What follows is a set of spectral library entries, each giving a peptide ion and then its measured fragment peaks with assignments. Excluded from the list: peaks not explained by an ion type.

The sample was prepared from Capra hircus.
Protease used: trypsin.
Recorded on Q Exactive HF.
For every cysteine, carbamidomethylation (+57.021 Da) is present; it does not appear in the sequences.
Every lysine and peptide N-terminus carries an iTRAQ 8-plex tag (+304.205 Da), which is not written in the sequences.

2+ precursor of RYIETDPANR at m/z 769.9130
112.087 = 4 R-NH3 immonium, 141.103 = 3 int PA-CO, 158.092 = 3 y1-NH3, 169.097 = 6 int PA, 175.119 = 16 y1, 186.088 = 2 int AN,
272.136 = 8 y2-NH3, 283.139 = 6 int PAN, 289.163 = 2 y2, 343.174 = 2 y3-NH3, 439.241 = 3 y4-H2O, 440.226 = 15 y4-NH3,
457.252 = 100 y4, 461.310 = 4 b1, 532.782 = 2 b6-H2O++, 541.791 = 10 b6++, 555.253 = 2 y5-NH3, 590.315 = 2 b7++,
607.344 = 8 b2-NH3, 673.334 = 2 y6, 674.352 = 2 b9-NH3++, 709.461 = 3 a3, 720.428 = 5 b3-NH3, 761.393 = 5 precursor-NH3++,
849.472 = 3 b4-NH3, 866.501 = 5 b4, 950.536 = 3 b5-NH3, 967.544 = 2 b5, 1064.565 = 2 b6-H2O, 1065.545 = 11 b6-NH3,
1078.515 = 2 y9, 1082.576 = 50 b6
P(correct): 99%

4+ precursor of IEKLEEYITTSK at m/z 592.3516
102.055 = 30 E immonium, 136.076 = 100 Y immonium, 175.106 = 7 int TT-CO, 185.092 = 6 int TT-H2O, 203.101 = 7 int TT, 259.092 = 8 int EE,
305.209 = 30 cleaved tag, 418.290 = 28 b1, 451.315 = 54 y1, 490.320 = 70 b3++, 538.348 = 48 y2, 546.863 = 46 b4++,
611.383 = 57 b5++, 639.395 = 21 y3, 675.425 = 12 int EKL, 675.901 = 97 b6++, 740.445 = 25 y4, 757.434 = 14 b7++,
757.932 = 17 b7++ isotope
P(correct): 99%

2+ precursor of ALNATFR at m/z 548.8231
112.087 = 15 R-NH3 immonium, 158.093 = 27 y1-NH3, 175.119 = 100 y1, 299.172 = 18 int LNA, 305.161 = 29 y2-NH3, 322.189 = 16 y2,
376.245 = 75 b1, 406.208 = 13 y3-NH3, 423.238 = 10 y3, 489.325 = 22 b2, 494.271 = 19 y4, 591.289 = 16 y5-NH3,
603.371 = 46 b3, 608.318 = 24 y5, 674.409 = 25 b4, 721.407 = 39 y6, 757.439 = 10 b5-H2O
P(correct): 99%